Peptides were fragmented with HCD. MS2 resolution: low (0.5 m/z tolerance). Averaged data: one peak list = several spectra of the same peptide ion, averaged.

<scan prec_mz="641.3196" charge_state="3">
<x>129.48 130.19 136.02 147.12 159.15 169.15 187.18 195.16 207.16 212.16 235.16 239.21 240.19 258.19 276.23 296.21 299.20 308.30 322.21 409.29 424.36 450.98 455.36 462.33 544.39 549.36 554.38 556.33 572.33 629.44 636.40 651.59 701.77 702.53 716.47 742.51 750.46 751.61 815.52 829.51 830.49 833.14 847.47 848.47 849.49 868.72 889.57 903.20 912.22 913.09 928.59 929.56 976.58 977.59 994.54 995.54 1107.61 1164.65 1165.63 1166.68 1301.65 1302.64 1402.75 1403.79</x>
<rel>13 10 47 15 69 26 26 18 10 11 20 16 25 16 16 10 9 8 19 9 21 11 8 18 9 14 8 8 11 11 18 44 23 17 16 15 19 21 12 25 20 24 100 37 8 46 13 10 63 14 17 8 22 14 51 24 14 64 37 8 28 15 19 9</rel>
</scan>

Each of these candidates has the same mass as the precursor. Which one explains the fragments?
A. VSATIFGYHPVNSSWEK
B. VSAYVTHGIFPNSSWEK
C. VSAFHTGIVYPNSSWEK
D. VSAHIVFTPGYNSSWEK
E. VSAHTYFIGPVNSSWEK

Choice B (VSAYVTHGIFPNSSWEK). Series b and y, matched ions: 13 for A, 24 for B, 14 for C, 12 for D and 13 for E.

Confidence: 0.99
Fragment matches:
147.12: y1
276.23: y2
462.33: y3
549.36: y4
636.40: y5
750.46: y6
847.47: y7
424.36: y7(2+)
994.54: y8
1107.61: y9
554.38: y9(2+)
1164.65: y10
1301.65: y11
651.59: y11(2+)
1402.75: y12
701.77: y12(2+)
751.61: y13(2+)
833.14: y14(2+)
868.72: y15(2+)
912.22: y16(2+)
187.18: b2
258.19: b3
815.52: b8
928.59: b9
130.19: y1-NH3
829.51: y7-H2O
742.51: y13-H2O(2+)
169.15: b2-H2O
240.19: b3-H2O
136.02: imm(Y)
159.15: imm(W)
848.47: y7 isotope
929.56: b9 isotope
995.54: y8 isotope
1165.63: y10 isotope
1302.64: y11 isotope
1403.79: y12 isotope